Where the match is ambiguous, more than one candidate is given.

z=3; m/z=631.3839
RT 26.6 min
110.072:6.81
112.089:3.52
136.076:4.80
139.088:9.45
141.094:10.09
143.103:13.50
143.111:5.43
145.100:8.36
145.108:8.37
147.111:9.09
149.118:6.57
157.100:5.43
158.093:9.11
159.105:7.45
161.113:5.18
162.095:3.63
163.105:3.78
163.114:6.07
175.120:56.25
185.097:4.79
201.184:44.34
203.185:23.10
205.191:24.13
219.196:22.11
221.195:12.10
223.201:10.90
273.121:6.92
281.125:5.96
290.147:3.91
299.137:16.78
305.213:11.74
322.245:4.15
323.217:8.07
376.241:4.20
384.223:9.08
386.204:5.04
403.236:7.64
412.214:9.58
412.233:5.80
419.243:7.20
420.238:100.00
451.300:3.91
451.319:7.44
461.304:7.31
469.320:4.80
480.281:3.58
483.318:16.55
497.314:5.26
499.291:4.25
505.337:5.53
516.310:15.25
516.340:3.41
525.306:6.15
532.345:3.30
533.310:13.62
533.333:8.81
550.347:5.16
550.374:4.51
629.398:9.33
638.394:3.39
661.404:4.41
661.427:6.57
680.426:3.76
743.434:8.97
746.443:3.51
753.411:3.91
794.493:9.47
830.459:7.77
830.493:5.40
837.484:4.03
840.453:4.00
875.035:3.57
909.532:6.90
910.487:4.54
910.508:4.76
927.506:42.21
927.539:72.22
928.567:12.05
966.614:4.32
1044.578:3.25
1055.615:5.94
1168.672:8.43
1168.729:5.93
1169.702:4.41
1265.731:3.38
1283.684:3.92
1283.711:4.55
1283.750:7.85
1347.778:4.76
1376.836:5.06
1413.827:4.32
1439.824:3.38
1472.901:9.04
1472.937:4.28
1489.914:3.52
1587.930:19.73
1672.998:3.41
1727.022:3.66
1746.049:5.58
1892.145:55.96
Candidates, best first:
- [iTRAQ8plex]-DIK[iTRAQ8plex]PSNILLDR, probability 99%
PTMs: an iTRAQ 8-plex tag on the N-terminus and an iTRAQ 8-plex tag on K3 | Explained intensity: 45% | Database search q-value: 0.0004 | Organism: Felis catus | Observed mass: 1891.130 Da
Fragment matches:
imm R-17 112.089
y1-17 158.093
y1 175.120
y2-17 273.121
internal PSN-18 281.125
y2 290.147
internal PSN 299.137
intact tag 305.213
y3-17 386.204
y3 403.236
b1 420.238
b3^2 483.318
y4-17 499.291
a2 505.337
y4 516.310
internal PSNIL 525.306
b2 533.333
y5 629.398
y9^2 680.426
y6 743.434
y7 830.459
y8-18 909.532
y8-17 910.508
y8 927.539
b7 1376.836
y10 1472.901
b8 1489.914
parent 1892.145

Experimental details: The sample was obtained from Felis catus. Recorded for this sample: time: 7 days post-infection. Proteins were proteolysed with trypsin. Spectra were acquired on TripleTOF 5600.